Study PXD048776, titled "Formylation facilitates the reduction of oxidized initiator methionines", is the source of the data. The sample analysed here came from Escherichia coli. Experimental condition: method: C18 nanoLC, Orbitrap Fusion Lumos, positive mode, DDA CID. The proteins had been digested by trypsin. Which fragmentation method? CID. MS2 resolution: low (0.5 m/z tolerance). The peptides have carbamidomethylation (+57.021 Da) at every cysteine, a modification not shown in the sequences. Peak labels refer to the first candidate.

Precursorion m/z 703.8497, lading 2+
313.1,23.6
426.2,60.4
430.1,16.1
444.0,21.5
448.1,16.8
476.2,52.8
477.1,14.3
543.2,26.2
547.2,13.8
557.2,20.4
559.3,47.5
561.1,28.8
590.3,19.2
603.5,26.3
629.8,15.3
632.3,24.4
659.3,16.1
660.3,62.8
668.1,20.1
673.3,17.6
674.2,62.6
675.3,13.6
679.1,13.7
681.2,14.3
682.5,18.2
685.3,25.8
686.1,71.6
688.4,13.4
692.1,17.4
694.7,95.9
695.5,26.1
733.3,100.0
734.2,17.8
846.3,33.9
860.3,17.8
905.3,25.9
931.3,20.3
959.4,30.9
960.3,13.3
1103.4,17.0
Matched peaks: y4 = 476.2, y5 +A = 547.2, y7 +GE = 733.3, y8 +I = 846.3, y9 +L = 959.4, b4 = 448.1, b5 +L = 561.1, b6 +I = 674.2, b8 +GE = 860.3, b9 +A = 931.3, b4-H2O = 430.1, b5-H2O = 543.2, y11 or b11 = 1103.4, prec-H2O²⁺ = 694.7, y4 M+1 = 477.1, b6 M+1 = 675.3, y7 M+1 = 734.2, y9 M+1 = 960.3
Best hit: (+26.02)-NYGSLIGEATAER
ID confidence: 90%
Close rivals: none close
Modifications: an acetaldehyde adduct on the N-terminus
Precursor error: +0.8 ppm
Protein: Cell shape-determining protein MreB (mreB, P0A9X4)
Protein's organism: Escherichia coli
Order taken from the database: N1-S4, G7-E8, T10-R13